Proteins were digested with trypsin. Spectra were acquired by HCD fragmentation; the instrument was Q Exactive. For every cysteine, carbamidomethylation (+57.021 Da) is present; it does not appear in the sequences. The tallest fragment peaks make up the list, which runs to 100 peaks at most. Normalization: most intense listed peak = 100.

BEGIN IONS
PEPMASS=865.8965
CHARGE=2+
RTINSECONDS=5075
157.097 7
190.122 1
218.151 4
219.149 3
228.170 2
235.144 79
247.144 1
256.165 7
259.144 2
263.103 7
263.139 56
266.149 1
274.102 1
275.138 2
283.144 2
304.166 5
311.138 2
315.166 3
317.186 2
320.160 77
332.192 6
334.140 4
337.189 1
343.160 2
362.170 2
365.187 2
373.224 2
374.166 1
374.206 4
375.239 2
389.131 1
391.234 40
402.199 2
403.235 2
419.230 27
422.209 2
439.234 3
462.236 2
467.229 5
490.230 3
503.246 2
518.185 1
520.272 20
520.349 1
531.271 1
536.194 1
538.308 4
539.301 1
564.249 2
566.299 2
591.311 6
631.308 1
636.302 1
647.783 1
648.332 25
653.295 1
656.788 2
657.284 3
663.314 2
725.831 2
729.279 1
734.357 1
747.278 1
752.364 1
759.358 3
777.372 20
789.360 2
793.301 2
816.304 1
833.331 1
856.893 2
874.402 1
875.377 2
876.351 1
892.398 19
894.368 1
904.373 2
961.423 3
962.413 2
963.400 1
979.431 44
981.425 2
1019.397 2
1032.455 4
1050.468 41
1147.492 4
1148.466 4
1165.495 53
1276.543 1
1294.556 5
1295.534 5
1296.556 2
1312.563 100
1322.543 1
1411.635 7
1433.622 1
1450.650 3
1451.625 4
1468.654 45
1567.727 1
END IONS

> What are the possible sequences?
YVGVFDASDEGATSNAK [high, 99%]

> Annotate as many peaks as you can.
218.151  y2
332.192  y3
520.272  y5
591.311  y6
648.332  y7
777.372  y8
892.398  y9
979.431  y10
1050.468  y11
1165.495  y12
656.788  y13^2
1411.635  y14
1468.654  y15
1567.727  y16
263.139  b2
320.160  b3
419.230  b4
566.299  b5
752.364  b7
1312.563  b13
315.166  y3-NH3
402.199  y4-NH3
503.246  y5-NH3
631.308  y7-NH3
759.358  y8-H2O
875.377  y9-NH3
961.423  y10-H2O
962.413  y10-NH3
1032.455  y11-H2O
1147.492  y12-H2O
1148.466  y12-NH3
1295.534  y13-NH3
647.783  y13-H2O^2
1450.650  y15-H2O
1451.625  y15-NH3
725.831  y15-H2O^2
663.314  b6-H2O
734.357  b7-H2O
1294.556  b13-H2O
235.144  a2
391.234  a4
856.893  precursor-H2O^2
157.097  int(VG)
219.149  int(VF-CO)
247.144  int(VF)
256.165  int(VGV)
263.103  int(FD)
274.102  int(DAS)
304.166  int(GVF)
334.140  int(FDA)
362.170  int(VFD)
374.166  int(ATSN)
389.131  int(DASD)
403.235  int(VGVF)
657.284  y13^2 M+1

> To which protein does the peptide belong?
Porin (aq_1862, O67714), residues 188 to 204.